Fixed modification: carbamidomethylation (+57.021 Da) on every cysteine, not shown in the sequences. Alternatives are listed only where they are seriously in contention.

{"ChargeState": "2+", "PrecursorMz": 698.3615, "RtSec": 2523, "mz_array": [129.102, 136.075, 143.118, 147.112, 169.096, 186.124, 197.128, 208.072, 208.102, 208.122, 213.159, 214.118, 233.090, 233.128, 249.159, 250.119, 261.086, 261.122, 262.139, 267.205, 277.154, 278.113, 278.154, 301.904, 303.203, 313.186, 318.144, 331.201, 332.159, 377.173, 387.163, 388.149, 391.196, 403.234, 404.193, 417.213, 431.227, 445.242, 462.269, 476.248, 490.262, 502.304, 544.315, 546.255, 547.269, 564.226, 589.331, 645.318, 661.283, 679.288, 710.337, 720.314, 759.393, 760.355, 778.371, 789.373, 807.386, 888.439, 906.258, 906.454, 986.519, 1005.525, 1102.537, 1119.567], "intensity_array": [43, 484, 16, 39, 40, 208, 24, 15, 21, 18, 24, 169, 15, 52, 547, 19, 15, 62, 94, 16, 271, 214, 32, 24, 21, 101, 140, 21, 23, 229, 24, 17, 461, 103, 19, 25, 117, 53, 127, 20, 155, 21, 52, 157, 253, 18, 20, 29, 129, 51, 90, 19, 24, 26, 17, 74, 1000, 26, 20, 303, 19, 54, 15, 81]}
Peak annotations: 147.112 (y1 +K), 262.139 (y2 +D), 547.269 (y5 +GID), 710.337 (y6 +Y), 807.386 (y7 +P), 404.193 (y7²⁺), 906.454 (y8 +V), 1005.525 (y9 +V), 1119.567 (y10 +N), 277.154 (b2 +LY), 391.196 (b3 +N), 490.262 (b4 +V), 589.331 (b5 +V), 129.102 (y1-H2O), 789.373 (y7-H2O), 888.439 (y8-H2O), 1102.537 (y10-NH3), 249.159 (a2), 462.269 (a4), 186.124 (internal NV-CO), 197.128 (internal VP), 214.118 (internal NV), 233.128 (internal PY-CO), 250.119 (internal YN-CO), 261.122 (internal PY), 278.113 (internal YN), 313.186 (internal NVV), 318.144 (internal PYG), 417.213 (internal VPYG), 431.227 (internal PYGI), 476.248 (internal YNVV), 546.255 (internal PYGID), 661.283 (internal PYGIDD), 136.075 (imm Y)
Leading candidate: LYNVVPYGIDDK
Certainty: 99%
Mods: none | Elemental formula: C65H98N14O20 | Monoisotopic mass: 1394.7082 Da | Error: +0.2 ppm | Matched intensity: 85% | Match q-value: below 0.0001 | Residues the ladder does not order: L1-Y2, G8-D10

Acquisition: The peptides result from digestion with trypsin. MS/MS on Q Exactive, fragmentation by HCD.